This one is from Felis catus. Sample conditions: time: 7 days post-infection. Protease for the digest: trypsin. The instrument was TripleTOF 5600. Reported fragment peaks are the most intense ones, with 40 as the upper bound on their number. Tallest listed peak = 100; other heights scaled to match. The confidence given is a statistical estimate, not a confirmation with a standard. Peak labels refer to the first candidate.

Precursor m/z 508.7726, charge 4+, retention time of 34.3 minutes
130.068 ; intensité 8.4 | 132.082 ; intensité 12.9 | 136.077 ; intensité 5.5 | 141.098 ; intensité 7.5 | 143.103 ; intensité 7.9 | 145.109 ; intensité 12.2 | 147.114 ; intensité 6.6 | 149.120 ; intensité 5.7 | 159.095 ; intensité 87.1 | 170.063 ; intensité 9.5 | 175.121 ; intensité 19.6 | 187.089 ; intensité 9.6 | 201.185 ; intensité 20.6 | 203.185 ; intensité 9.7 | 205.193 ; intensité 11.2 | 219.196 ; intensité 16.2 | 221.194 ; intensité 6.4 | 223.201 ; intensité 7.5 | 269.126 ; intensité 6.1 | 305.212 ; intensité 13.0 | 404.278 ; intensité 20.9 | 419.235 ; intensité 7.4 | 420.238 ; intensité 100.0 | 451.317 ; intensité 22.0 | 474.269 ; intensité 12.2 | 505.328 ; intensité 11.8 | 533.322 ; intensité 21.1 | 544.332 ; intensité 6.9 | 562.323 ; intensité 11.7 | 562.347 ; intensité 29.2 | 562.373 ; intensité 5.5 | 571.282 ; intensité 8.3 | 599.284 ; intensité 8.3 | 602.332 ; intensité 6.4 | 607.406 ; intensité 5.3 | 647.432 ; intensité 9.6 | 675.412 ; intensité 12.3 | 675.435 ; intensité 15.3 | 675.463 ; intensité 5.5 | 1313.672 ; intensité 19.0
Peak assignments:
- y1, 175.121
- y4, 474.269
- y5, 602.332
- y11, 1313.672
- b1, 420.238
- b2, 533.322
- a2, 505.328
- immonium W, 159.095
- tag ion, 305.212
Candidates, best first:
#1 (+304.21)-DIWPTRDEIQAVER (prob. 90%)
Formula: C82[13C]7H142N25[15N]O28
Share of listed intensity explained: 47%
Cleavages seen: 6 of 13
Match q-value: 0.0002
Protein: Iron-responsive element-binding protein 1 (ACO1, A0ABI7X6T6)
Species: Felis catus
Observed mass: 2031.061 Da